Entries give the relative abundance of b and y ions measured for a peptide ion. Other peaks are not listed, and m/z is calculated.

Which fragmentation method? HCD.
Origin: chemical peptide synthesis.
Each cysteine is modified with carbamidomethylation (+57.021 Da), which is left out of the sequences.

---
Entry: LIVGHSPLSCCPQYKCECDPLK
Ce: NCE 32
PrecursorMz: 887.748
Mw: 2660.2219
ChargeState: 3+
productMz: [147.113, 227.175, 260.197, 357.250, 520.324, 607.356, 632.307, 719.329, 817.493, 921.380, 922.875, 1027.944, 1049.475, 1071.460, 1152.997, 1168.500, 1212.539, 1218.034, 1224.586, 1437.650]
y: [290, 300, 170, 999, 130, 350, 100, 120, 110, 310, 190, 529, 260, 240, 130, 100, 270, 170, 140, 390]
label: ["y1", "b2", "y2", "y3", "b5", "b6", "y5", "y11^2", "b8", "y7", "y14^2", "y16^2", "y8", "y17^2", "b19^2", "y19^2", "y9", "y20^2", "b11", "y11"]

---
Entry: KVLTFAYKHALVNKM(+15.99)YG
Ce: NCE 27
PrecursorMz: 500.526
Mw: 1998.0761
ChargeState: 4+
productMz: [228.171, 239.103, 314.642, 330.708, 341.255, 363.547, 364.176, 386.138, 387.226, 420.718, 424.920, 442.302, 447.232, 456.236, 457.943, 470.911, 495.957, 514.233, 519.934, 524.766, 538.656, 544.816, 553.617, 580.335, 587.668, 588.813, 591.312, 624.334, 628.276, 636.877, 642.022, 660.408, 670.345, 686.411, 705.864, 727.344, 743.432, 779.398, 807.480, 823.471, 829.922, 840.428, 951.566, 1048.524]
y: [61, 257, 45, 30, 106, 106, 242, 197, 182, 30, 212, 288, 61, 30, 166, 106, 30, 242, 76, 45, 76, 257, 76, 999, 45, 106, 197, 227, 954, 787, 76, 76, 333, 91, 333, 605, 61, 136, 136, 30, 166, 76, 30, 30]
label: ["b2", "y2", "y5^2", "b6^2", "b3", "b9^3", "y6^2", "y3", "b10^3", "y7^2", "b11^3", "b4", "y11^3", "y8^2", "b12^3", "y12^3", "b13^3", "y4", "y13^3", "y9^2", "b14^3", "b9^2", "y14^3", "b10^2", "b15^3", "y10^2", "y15^3", "y16^3", "y5", "b11^2", "b16^3", "b6", "y11^2", "b12^2", "y12^2", "y6", "b13^2", "y13^2", "b14^2", "b7", "y14^2", "y7", "b8", "y9"]

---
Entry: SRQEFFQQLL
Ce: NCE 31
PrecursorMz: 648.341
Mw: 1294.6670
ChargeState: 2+
productMz: [132.102, 244.140, 245.186, 324.659, 372.199, 373.245, 398.193, 462.222, 501.242, 526.251, 582.793, 648.310, 795.378, 923.437, 1051.496, 1164.580]
y: [160, 70, 330, 50, 60, 40, 200, 250, 390, 310, 130, 949, 809, 809, 999, 70]
label: ["y1", "b2", "y2", "b5^2", "b3", "y3", "b6^2", "b7^2", "b4", "b8^2", "b9^2", "b5", "b6", "b7", "b8", "b9"]

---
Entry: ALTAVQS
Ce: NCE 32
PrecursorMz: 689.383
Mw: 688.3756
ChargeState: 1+
productMz: [106.050, 185.128, 234.108, 286.176, 333.177, 357.213, 456.282, 584.340]
y: [36, 285, 410, 660, 250, 999, 392, 54]
label: ["y1", "b2", "y2", "b3", "y3", "b4", "b5", "b6"]

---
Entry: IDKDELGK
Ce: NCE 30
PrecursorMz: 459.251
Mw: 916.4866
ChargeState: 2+
productMz: [147.113, 204.134, 317.218, 345.195, 357.213, 402.709, 446.261, 561.288, 601.283, 689.383, 714.367, 771.388, 804.410]
y: [360, 220, 90, 140, 50, 659, 110, 300, 50, 260, 60, 120, 999]
label: ["y1", "y2", "y3", "y6^2", "b3", "y7^2", "y4", "y5", "b5", "y6", "b6", "b7", "y7"]